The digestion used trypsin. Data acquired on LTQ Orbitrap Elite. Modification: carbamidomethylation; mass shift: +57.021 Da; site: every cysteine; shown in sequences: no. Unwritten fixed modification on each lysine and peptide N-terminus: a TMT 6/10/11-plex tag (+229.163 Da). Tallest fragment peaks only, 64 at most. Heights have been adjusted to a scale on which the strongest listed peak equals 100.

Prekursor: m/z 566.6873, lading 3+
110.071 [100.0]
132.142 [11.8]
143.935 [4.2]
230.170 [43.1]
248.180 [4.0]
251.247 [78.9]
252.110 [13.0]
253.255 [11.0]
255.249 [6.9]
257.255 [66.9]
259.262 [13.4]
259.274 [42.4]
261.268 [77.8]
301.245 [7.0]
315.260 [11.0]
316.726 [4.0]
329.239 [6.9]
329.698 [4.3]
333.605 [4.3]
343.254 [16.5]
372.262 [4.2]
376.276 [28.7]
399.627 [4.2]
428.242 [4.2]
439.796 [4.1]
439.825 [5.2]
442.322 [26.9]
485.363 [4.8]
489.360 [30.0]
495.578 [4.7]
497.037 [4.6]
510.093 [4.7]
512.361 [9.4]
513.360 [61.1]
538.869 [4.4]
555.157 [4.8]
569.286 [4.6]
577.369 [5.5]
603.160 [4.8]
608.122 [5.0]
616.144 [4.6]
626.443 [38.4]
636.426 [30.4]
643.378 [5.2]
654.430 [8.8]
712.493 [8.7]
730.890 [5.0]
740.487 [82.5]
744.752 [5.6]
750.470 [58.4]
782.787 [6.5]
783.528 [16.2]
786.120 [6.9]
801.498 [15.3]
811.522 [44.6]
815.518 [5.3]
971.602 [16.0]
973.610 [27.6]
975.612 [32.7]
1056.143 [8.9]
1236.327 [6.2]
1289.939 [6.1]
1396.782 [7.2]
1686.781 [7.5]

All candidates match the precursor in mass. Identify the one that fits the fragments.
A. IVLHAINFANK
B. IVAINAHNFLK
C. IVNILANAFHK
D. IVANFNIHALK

B, peptide IVAINAHNFLK. b and y ions matched to peaks: 3 for A, 10 for B, 3 for C and 5 for D.

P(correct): 99%
Fragment assignments:
mz,ion
110.071,Imm-H
230.170,cleaved tag
252.110,int. HN
315.260,a1
343.254,b1
376.276,y1
442.322,b2
485.363,a3
489.360,y2
513.360,b3
626.443,b4
636.426,y3
712.493,a5
740.487,b5
750.470,y4
783.528,a6
811.522,b6